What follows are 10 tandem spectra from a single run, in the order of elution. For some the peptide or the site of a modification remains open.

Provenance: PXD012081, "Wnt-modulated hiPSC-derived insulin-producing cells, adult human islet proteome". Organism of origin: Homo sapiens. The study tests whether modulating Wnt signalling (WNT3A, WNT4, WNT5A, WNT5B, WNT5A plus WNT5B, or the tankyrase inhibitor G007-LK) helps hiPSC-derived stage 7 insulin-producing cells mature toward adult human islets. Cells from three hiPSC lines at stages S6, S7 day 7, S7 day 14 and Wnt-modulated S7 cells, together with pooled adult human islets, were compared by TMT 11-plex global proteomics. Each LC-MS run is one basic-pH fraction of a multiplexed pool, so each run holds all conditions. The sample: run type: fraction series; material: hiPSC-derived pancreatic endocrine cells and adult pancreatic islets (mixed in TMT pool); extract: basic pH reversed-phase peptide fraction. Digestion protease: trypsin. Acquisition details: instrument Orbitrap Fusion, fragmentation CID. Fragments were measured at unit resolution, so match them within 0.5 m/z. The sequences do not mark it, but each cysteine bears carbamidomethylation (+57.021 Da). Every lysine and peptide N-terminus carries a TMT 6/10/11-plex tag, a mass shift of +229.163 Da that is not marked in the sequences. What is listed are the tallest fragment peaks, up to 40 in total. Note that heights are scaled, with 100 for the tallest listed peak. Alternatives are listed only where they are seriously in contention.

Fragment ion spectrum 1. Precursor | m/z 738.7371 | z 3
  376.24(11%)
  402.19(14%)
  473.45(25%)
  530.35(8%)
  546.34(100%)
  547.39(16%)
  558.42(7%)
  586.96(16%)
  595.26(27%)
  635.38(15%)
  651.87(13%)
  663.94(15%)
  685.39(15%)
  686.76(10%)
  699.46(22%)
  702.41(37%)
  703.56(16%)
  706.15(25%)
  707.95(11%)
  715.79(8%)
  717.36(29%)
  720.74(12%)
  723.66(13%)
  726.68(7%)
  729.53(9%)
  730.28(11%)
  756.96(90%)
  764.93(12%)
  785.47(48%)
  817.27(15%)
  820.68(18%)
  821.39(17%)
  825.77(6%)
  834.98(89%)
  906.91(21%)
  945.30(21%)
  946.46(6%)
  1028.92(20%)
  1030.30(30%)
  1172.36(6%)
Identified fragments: 376.24 -> y1, 402.19 -> b2, 473.45 -> y8(2+) or b5(2+), 546.34 -> y3, 547.39 -> y3+i, 558.42 -> b7(2+), 586.96 -> b8(2+), 635.38 -> y12(2+) or b9(2+), 663.94 -> b10(2+), 685.39 -> y5-NH3, 699.46 -> b11(2+), 702.41 -> y5, 703.56 -> y5+i, 756.96 -> b12(2+), 785.47 -> b13(2+), 817.27 -> y6, 825.77 -> b14-H2O(2+), 834.98 -> b14(2+), 906.91 -> y15(2+), 945.30 -> y8 or b5, 1172.36 -> b8
First choice: GDKGEP[+15.9949]GGPGADGVP[+15.9949]GK, possible / GDKGEPGGP[+15.9949]GADGVP[+15.9949]GK, unlikely

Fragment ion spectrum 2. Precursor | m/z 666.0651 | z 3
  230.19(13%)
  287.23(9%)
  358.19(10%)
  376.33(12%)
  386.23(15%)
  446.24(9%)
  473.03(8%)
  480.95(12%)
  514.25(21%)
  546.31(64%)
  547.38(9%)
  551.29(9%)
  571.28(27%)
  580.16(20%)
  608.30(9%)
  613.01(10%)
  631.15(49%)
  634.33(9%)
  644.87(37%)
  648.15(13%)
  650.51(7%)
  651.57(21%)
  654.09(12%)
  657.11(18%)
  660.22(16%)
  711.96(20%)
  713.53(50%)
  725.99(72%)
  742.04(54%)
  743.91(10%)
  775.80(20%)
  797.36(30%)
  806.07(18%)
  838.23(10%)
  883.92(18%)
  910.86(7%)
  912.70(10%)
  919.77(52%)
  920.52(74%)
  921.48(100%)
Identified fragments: 287.23 -> b1, 358.19 -> a2 or y1-H2O, 376.33 -> y1, 386.23 -> b2, 480.95 -> y5(2+), 514.25 -> b3, 546.31 -> y3, 571.28 -> b4, 580.16 -> y7(2+), 608.30 -> y8(2+), 650.51 -> b5-H2O, 660.22 -> prec-H2O(3+), 713.53 -> y10(2+), 725.99 -> b11(2+), 742.04 -> y11(2+), 806.07 -> y12(2+)
First choice: GVQGPP[+15.9949]GPTGKP[+15.9949]GK, possible / GVQGP[+15.9949]PGPTGKP[+15.9949]GK, unlikely

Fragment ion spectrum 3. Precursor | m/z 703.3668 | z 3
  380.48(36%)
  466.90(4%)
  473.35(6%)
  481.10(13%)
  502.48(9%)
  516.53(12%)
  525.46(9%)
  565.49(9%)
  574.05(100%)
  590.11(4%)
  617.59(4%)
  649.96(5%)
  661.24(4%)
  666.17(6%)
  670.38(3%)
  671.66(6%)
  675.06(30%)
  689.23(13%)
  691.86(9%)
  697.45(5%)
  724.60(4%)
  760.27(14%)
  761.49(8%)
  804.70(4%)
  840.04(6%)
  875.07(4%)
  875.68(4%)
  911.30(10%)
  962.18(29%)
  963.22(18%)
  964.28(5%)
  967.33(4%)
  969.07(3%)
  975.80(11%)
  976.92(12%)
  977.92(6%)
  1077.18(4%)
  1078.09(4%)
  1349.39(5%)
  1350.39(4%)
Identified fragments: 380.48 -> b3(2+) or y7(2+), 516.53 -> b6(2+), 661.24 -> y6, 675.06 -> y13(2+) or b9(2+), 697.45 -> prec-H2O(3+), 760.27 -> y7, 840.04 -> b12(2+), 911.30 -> b14(2+), 962.18 -> y9, 963.22 -> y9+i, 967.33 -> b15(2+), 1077.18 -> y10, 1349.39 -> y13, 1350.39 -> y13+i
First choice: KGDSNAN[+0.9840]SDVCAAALR, probable / KGDSN[+0.9840]ANSDVCAAALR, unlikely
Share of listed intensity explained: 41%; Source protein: Proline-, glutamic acid- and leucine-rich protein 1 (PELP1, Q8IZL8)

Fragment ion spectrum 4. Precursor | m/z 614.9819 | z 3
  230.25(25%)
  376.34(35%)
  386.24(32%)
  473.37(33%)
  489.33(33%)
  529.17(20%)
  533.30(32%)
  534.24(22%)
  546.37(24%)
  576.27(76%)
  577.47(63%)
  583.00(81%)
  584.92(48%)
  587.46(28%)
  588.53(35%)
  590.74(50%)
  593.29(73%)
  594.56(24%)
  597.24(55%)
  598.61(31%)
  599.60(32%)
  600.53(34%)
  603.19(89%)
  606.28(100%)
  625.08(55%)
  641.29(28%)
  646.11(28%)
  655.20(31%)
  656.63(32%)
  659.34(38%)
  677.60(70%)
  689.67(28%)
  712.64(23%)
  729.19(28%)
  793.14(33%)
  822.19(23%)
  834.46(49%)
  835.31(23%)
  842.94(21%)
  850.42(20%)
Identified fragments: 489.33 -> y4, 546.37 -> b3, 576.27 -> y5, 641.29 -> b4-H2O, 659.34 -> b4, 677.60 -> b10(2+), 822.19 -> b5, 834.46 -> b13(2+)
First choice: CGVLYEDSLSSQVR with an M+1 precursor, probable
Share of listed intensity explained: 21%; Source protein: Integral membrane protein 2C (ITM2C, Q9NQX7)

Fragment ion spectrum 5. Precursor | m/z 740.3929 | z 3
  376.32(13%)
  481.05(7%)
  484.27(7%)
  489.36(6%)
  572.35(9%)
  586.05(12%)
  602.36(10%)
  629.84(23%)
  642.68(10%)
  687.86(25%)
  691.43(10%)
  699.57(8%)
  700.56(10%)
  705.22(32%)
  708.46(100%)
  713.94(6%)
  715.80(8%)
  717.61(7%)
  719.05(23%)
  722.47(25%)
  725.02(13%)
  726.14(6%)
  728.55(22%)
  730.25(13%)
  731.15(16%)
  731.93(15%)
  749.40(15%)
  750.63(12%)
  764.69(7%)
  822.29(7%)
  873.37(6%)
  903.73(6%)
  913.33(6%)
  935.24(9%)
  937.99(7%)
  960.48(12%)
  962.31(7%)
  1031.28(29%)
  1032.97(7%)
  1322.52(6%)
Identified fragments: 376.32 -> y1, 481.05 -> b6(2+), 572.35 -> y8-H2O(2+), 586.05 -> b8(2+), 629.84 -> y9(2+), 642.68 -> b9(2+), 691.43 -> y4, 764.69 -> b11(2+), 960.48 -> b6
First choice: YVHNGCPILDEDTVK with an M+1 precursor, confident
Share of listed intensity explained: 18%; Source protein: FRAS1-related extracellular matrix protein 1 (FREM1, Q5H8C1)

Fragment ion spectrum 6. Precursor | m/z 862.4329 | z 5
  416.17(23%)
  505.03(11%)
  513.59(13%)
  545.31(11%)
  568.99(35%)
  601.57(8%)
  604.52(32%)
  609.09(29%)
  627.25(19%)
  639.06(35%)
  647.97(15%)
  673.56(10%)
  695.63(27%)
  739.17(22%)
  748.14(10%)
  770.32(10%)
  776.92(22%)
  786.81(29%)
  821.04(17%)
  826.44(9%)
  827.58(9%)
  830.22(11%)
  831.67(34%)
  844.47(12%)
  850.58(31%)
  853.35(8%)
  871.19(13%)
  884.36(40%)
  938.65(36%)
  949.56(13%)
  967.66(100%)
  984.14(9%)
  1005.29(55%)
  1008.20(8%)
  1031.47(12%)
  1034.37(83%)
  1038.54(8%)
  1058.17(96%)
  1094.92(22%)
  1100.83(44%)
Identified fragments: 505.03 -> b6(2+), 545.31 -> b2, 568.99 -> b7(2+), 604.52 -> b8(2+), 609.09 -> y10(2+), 647.97 -> b9(2+), 673.56 -> y11(2+), 748.14 -> b11(2+), 770.32 -> b4, 831.67 -> y21(3+), 850.58 -> y22(3+), 853.35 -> b5-H2O, 884.36 -> y23(3+), 938.65 -> y24(3+), 967.66 -> y25(3+), 1005.29 -> y17(2+) or y26(3+), 1031.47 -> b25(3+), 1034.37 -> y27(3+), 1058.17 -> y28(3+), 1100.83 -> y29(3+)
First choice: EWPQTHQASISYTGPTERPPNEPEETPVQRPSLYR with an M+1 precursor, probable
Share of listed intensity explained: 68%; Source protein: Acylglycerol kinase, mitochondrial (AGK, Q53H12)

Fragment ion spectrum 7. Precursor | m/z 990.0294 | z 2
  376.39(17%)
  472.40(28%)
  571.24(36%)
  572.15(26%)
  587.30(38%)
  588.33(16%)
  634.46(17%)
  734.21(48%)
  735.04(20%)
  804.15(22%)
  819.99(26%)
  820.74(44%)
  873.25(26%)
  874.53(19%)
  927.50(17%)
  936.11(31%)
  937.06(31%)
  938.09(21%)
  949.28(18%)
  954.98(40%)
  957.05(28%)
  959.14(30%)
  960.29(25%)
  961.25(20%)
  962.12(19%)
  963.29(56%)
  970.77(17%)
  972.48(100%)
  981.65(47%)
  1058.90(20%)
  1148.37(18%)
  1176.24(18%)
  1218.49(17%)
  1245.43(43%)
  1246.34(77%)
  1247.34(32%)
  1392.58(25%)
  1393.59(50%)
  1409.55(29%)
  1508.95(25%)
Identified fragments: 376.39 -> y1, 587.30 -> b3, 588.33 -> b3+i, 634.46 -> y3, 804.15 -> y5, 981.65 -> prec-NH3(2+), 1218.49 -> a10, 1246.34 -> b10, 1247.34 -> b10+i, 1392.58 -> y11
First choice: IEDGNNFGVAVQ[+0.9840]EK, possible / IEDGNN[+0.9840]FGVAVQEK, unlikely / IEDGN[+0.9840]NFGVAVQEK, unlikely / ELVYPPDYNPEGK, unlikely

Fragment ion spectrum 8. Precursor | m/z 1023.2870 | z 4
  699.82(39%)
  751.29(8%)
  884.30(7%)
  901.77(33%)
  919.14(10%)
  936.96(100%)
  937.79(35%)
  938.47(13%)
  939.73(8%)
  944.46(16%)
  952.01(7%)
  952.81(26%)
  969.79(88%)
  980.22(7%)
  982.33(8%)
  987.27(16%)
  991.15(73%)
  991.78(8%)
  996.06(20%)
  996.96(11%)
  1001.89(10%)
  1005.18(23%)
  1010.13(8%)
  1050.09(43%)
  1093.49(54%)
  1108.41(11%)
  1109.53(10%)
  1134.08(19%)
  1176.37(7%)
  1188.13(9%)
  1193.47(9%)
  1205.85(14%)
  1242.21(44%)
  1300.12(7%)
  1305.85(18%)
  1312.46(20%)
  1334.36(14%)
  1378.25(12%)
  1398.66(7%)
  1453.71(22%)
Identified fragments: 699.82 -> b9(2+), 901.77 -> b13(2+), 936.96 -> b14(2+), 952.81 -> y18(2+), 996.06 -> y19(2+), 1050.09 -> b16(2+), 1093.49 -> b17(2+), 1108.41 -> y21(2+), 1205.85 -> b19(2+), 1312.46 -> b22(2+), 1334.36 -> y12, 1378.25 -> b23(2+)
First choice: ISQSAPVKQPPPLAPQSPQGGVMGGSNSNQQQQMR with an M+2 precursor, possible

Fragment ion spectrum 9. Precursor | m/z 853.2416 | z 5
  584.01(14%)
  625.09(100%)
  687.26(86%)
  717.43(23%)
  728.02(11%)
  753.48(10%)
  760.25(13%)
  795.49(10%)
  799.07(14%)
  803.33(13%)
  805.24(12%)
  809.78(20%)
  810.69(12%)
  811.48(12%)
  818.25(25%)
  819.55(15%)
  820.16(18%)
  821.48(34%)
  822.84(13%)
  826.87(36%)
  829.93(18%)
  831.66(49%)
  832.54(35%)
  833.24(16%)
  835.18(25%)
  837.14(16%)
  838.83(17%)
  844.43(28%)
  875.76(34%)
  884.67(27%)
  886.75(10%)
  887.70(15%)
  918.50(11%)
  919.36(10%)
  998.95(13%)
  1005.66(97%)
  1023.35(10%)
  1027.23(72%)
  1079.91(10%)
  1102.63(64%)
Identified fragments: 625.09 -> b10(2+), 717.43 -> y9, 820.16 -> y17(2+), 875.76 -> b13(2+) or b21(3+), 884.67 -> y18(2+), 1005.66 -> y28(3+), 1102.63 -> y22(2+)
First choice: NRPPLPAGTN[+0.9840]SKGPPDFSSDEEREPTPVLGSGAAAAGR, unlikely / N[+0.9840]RPPLPAGTNSKGPPDFSSDEEREPTPVLGSGAAAAGR, unlikely

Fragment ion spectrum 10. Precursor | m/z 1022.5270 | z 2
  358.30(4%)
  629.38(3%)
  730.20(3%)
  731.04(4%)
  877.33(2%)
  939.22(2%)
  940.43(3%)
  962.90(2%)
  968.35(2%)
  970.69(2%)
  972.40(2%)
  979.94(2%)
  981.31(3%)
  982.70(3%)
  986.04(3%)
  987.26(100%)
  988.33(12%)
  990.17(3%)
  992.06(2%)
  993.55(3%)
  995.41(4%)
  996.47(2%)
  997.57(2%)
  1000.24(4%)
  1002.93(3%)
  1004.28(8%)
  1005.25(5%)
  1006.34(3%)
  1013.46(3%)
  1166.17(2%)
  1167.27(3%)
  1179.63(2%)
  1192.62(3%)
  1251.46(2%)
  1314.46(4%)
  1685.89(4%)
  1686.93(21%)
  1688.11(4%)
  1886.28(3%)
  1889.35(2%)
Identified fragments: 358.30 -> b1, 629.38 -> b4, 730.20 -> y6, 877.33 -> y7, 1251.46 -> y10, 1685.89 -> y14
First choice: QPSSYFVQFPQAMQR with an M+1 precursor, likely